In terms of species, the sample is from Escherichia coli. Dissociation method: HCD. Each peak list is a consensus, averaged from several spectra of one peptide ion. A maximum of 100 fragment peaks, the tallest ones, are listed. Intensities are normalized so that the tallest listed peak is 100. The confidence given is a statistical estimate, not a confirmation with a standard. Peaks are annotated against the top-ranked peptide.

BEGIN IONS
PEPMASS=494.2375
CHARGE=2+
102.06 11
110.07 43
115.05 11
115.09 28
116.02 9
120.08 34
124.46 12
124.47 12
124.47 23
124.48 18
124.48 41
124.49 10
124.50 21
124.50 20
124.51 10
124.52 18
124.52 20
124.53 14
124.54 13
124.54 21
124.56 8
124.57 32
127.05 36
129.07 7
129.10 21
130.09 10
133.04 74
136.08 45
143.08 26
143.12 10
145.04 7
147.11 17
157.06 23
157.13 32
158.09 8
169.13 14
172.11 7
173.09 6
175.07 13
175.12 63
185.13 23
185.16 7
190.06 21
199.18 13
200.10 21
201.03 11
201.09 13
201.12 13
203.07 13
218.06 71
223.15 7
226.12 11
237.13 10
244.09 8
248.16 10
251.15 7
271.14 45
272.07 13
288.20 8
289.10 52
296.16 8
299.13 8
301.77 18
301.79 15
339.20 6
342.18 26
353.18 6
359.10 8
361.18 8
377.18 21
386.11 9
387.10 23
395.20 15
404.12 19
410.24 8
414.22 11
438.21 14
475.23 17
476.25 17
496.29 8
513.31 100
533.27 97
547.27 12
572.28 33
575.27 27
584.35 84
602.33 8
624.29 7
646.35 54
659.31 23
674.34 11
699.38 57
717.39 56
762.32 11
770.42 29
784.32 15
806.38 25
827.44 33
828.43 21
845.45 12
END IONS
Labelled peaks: y1 +R 175.12 | y2 +L 288.20 | y4 +PQ 513.31 | y5 +A 584.35 | y6 +D 699.38 | y7 +A 770.42 | y8 +G 827.44 | y8²⁺ 414.22 | b2 +C(+57.02)G 218.06 | b3 +A 289.10 | b4 +D 404.12 | y1-NH3 158.09 | y4-NH3 496.29 | b4-H2O 386.11 | a1 133.04 | a2 190.06 | internal-GAD 244.09 | internal-PQL 339.20 | internal-APQL 410.24 | y8 isotope 828.43
Peptide: C(+57.02)GADAPQLR
Reliability: high
Formula: C39H66N14O14S
Monoisotopic mass: 986.4604 Da
Protein's organism: Escherichia coli